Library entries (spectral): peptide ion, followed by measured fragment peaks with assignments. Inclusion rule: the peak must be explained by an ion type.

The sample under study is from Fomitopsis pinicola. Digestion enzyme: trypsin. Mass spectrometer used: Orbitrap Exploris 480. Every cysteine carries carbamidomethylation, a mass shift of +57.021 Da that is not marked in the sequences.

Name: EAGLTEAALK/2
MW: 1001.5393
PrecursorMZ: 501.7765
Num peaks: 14
129.1026 479 y1-18
130.0866 211 y1-17
147.1129 449 y1
173.0925 999 a2
183.0769 373 b2-18
201.0875 598 b2
258.1092 128 b3
260.1968 452 y2
402.2730 117 y4
531.3154 115 y5
632.3658 266 y6
784.4528 328 y8-18
802.4662 263 y8
855.4898 228 y9-18
How sure: high, 99%

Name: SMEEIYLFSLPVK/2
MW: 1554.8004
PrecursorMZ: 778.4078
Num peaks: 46
120.0809 48 immonium F
129.1024 61 y1-18
130.0863 81 y1-17
136.0760 172 immonium Y
147.1129 273 y1
169.1339 96 internal PV-28
191.0849 807 a2
197.1284 175 internal PV
211.1446 28 internal LP
215.1394 50 internal EI-28
219.0798 584 b2
231.0982 56 internal EE-28
241.0823 97 internal EE-18
243.1340 35 internal EI
246.1811 58 y2
249.1597 64 internal IY-28
259.0926 363 internal EE
261.0900 79 internal ME
277.1541 112 internal IY
298.1768 28 internal SLP
325.2250 38 y3-18
330.1118 55 b3-18
330.1797 46 internal LFS-18
343.2339 999 y3
348.1224 314 b3
348.1893 44 internal LFS
354.1661 68 internal EEI-18
372.1779 99 internal EEI
390.2382 35 internal IYL
406.1970 34 internal EIY
424.2260 42 internal YLF
449.1703 49 a4
456.3185 153 y4
459.1543 52 b4-18
477.1633 322 b4
511.2547 49 internal YLFS
535.2380 53 internal EEIY
543.3495 196 y5
590.2499 75 b5
690.4183 359 y6
753.3177 34 b6
803.4995 289 y7
966.5649 594 y8
1079.6510 213 y9
1208.6844 134 y10
1337.7274 153 y11
How sure: high, 99%

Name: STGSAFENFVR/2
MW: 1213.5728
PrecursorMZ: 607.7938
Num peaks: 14
120.0809 510 immonium F
161.0918 372 a2
171.0766 218 b2-18
175.1189 337 y1
189.0875 275 b2
216.0968 174 internal GSA
228.0977 275 b3-18
274.1891 138 y2
535.3002 407 y4
664.3359 284 y5
811.4086 683 y6
882.4503 447 y7
969.4885 218 y8
1026.4951 999 y9
How sure: high, 99%